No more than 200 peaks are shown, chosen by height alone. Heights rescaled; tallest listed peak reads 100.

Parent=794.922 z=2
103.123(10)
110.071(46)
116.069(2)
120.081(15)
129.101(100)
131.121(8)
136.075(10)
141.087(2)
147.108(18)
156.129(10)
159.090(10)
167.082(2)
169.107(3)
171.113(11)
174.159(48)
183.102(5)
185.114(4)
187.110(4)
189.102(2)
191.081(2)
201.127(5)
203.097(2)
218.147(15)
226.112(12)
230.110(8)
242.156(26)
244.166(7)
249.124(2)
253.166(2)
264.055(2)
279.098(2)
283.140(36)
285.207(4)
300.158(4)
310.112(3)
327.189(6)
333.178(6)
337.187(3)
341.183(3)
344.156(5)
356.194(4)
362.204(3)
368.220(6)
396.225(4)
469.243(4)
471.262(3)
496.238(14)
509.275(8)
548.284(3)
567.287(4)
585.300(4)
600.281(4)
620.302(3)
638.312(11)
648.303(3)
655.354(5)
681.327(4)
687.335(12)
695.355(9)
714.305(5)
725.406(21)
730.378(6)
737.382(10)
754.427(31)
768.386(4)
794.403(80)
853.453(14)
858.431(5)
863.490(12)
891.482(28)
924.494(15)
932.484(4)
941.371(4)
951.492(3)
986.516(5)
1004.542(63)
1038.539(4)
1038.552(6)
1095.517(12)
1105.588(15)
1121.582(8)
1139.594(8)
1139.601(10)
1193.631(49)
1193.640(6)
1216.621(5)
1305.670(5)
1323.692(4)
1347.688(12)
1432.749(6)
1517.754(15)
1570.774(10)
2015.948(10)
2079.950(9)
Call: LQNQTPGIVEFSQK (99%)
Modified residues: none; Bond coverage: 8 of 13; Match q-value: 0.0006; Measured neutral mass: 1587.829 Da; Order not shown by the fragments: L1-Q2, P6-I8, S12-K14
Ions assigned:
imm F	120.081
y1-H2O	129.101
b3	356.194
y3	362.204
y4	509.275
b5-H2O	567.287
b5	585.300
y5-H2O	620.302
y5	638.312
y6	737.382
y9	1004.542
y10	1105.588
y11-NH3	1216.621
y12	1347.688

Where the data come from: The digestion used trypsin.